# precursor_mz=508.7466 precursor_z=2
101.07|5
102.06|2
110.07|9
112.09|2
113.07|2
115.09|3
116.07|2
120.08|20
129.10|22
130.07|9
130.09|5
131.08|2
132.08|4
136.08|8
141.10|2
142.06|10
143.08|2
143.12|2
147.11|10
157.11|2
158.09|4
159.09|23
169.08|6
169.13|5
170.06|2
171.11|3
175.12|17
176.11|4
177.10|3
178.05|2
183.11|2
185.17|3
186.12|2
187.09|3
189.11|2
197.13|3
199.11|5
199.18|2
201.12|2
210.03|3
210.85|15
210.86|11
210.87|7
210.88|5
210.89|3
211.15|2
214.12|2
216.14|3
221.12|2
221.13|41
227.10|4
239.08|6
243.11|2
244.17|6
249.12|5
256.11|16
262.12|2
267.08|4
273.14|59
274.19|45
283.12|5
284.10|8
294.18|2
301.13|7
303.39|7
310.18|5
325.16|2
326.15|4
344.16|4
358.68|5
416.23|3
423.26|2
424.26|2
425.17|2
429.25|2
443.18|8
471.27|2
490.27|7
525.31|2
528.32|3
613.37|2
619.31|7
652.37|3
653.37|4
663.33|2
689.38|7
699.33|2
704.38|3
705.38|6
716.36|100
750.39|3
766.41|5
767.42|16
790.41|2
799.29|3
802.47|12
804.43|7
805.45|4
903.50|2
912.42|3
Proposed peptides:
1. NWPETDVR: 98%
Calculated monoisotopic mass: 1015.4723 Da | Mass error: +6.2 ppm | Bonds covered: 5 of 7 | Order not fixed by the main ion series: N1-W2, T5-D6
What each peak is: 716.36 (y6); 273.14 (a2); 274.19 (y2); 159.09 (Imm-W); 175.12 (y1); 443.18 (int PETD); 284.10 (b2-NH3); 301.13 (b2); 619.31 (y5); 490.27 (y4); 283.12 (b2-H2O); 358.68 (y6^2); 158.09 (y1-NH3); 102.06 (Imm-E); 699.33 (y6-NH3); 112.09 (Imm-R-NH3); 157.11 (y1-H2O)

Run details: Species sampled: Drosophila melanogaster. The proteins underwent trypsin digestion. The method of fragmentation was HCD.